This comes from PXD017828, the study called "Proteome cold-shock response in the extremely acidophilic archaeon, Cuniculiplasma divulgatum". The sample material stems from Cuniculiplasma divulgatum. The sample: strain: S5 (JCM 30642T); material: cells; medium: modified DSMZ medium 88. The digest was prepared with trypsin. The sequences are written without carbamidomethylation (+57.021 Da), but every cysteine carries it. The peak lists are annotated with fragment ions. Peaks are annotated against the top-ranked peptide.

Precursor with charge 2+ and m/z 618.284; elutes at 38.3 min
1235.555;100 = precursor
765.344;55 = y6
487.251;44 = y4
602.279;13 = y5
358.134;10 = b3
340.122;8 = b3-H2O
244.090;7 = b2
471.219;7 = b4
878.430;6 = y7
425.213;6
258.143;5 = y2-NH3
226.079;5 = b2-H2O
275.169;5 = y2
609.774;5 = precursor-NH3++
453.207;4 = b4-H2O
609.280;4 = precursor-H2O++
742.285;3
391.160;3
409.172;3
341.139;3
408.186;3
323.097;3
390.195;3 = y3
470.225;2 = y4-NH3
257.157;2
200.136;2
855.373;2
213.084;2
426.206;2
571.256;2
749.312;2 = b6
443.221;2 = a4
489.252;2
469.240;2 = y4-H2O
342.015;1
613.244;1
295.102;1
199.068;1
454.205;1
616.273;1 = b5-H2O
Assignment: ENNIYDPDQK
Probability correct: 99%
Alternative assignments: none
Explained intensity: 87%; Organism: Cuniculiplasma divulgatum; Order not fixed by the main ion series: E1-N2, Q9-K10